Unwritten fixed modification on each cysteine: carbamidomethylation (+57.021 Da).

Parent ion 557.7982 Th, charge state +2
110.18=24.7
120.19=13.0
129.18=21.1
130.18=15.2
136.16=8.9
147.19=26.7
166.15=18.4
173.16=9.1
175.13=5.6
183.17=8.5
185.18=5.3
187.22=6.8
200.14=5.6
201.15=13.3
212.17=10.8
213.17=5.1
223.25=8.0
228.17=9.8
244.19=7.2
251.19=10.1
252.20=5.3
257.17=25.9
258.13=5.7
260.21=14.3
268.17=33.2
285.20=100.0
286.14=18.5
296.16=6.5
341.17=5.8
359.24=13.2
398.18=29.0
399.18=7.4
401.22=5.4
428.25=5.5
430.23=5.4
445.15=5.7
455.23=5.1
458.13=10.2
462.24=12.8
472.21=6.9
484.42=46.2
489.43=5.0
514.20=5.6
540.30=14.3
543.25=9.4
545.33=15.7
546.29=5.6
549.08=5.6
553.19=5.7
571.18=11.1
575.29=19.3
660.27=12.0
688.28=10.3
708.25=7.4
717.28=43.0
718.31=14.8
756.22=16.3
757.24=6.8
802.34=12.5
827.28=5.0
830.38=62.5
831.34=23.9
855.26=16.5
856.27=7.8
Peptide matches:
- FHLGN[+0.9840]GEVIK: 99%
Precursor mass error: -0.0 ppm; Precursor neutral mass: 1113.582 Da; Stretches of unproven order: G6-E7
Peak identities:
110.18=24.7 = imm. H
120.19=13.0 = ?
129.18=21.1 = y1-H2O
130.18=15.2 = ?
136.16=8.9 = ?
147.19=26.7 = y1
166.15=18.4 = ?
173.16=9.1 = ?
175.13=5.6 = ?
183.17=8.5 = ?
185.18=5.3 = ?
187.22=6.8 = ?
200.14=5.6 = ?
201.15=13.3 = ?
212.17=10.8 = ?
213.17=5.1 = ?
223.25=8.0 = ?
228.17=9.8 = ?
244.19=7.2 = ?
251.19=10.1 = ?
252.20=5.3 = ?
257.17=25.9 = a2
258.13=5.7 = ?
260.21=14.3 = y2
268.17=33.2 = ?
285.20=100.0 = b2
286.14=18.5 = ?
296.16=6.5 = ?
341.17=5.8 = y3-H2O
359.24=13.2 = y3
398.18=29.0 = b3
399.18=7.4 = b3 13C
401.22=5.4 = ?
428.25=5.5 = ?
430.23=5.4 = ?
445.15=5.7 = ?
455.23=5.1 = b4
458.13=10.2 = ?
462.24=12.8 = ?
472.21=6.9 = ?
484.42=46.2 = y9²⁺
489.43=5.0 = ?
514.20=5.6 = ?
540.30=14.3 = ?
543.25=9.4 = ?
545.33=15.7 = y5
546.29=5.6 = y5 13C
549.08=5.6 = ?
553.19=5.7 = b5-NH3
571.18=11.1 = ?
575.29=19.3 = ?
660.27=12.0 = y6
688.28=10.3 = ?
708.25=7.4 = ?
717.28=43.0 = y7
718.31=14.8 = y7 13C
756.22=16.3 = b7
757.24=6.8 = b7 13C
802.34=12.5 = ?
827.28=5.0 = ?
830.38=62.5 = y8
831.34=23.9 = y8 13C
855.26=16.5 = b8
856.27=7.8 = b8 13C

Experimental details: The sample was sourced from Plasmodium berghei anka. Sample conditions: strain: ANKA; extract: anti-HA co-immunoprecipitation. Fragment tolerance: 0.5 m/z.